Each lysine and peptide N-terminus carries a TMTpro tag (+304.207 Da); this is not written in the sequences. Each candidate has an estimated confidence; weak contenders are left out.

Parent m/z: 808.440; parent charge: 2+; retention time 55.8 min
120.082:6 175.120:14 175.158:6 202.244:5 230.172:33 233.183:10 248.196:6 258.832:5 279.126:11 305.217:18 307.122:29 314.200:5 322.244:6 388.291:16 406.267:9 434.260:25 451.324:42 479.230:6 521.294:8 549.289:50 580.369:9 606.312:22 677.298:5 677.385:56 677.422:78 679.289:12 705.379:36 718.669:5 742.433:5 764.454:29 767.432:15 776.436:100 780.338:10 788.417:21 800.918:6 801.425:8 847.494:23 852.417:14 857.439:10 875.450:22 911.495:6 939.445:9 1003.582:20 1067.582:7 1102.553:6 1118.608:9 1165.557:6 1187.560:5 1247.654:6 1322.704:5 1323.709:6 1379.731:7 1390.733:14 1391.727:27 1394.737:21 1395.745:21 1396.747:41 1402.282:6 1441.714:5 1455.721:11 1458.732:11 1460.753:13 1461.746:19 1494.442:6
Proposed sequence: EDGVM[Oxidation]SPEK (0.99)
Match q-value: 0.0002
Species: Mus musculus
Precursor neutral mass: 1614.865 Da
Order taken from the database: none
Peak annotations: 305.217 is cleaved tag, 406.267 is a1, 434.260 is b1, 451.324 is y1, 521.294 is a2, 549.289 is b2, 580.369 is y2, 606.312 is b3, 677.385 is a4, 677.422 is y3, 705.379 is b4, 764.454 is y4, 776.436 is precursor-CH4SO²⁺, 788.417 is b5-CH4SO, 847.494 is y5-CH4SO, 852.417 is b5, 875.450 is b6-CH4SO, 911.495 is y5, 939.445 is b6, 1003.582 is y7-CH4SO, 1067.582 is y7, 1118.608 is y8-CH4SO, 1165.557 is b8

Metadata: The sample analysed here came from Mus musculus. Recorded for this sample: run type: fraction series; material: neocortex; fraction: basic pH fraction 42. Digestion enzyme: trypsin. MS instrument: Orbitrap Exploris 480 | fragmentation: HCD.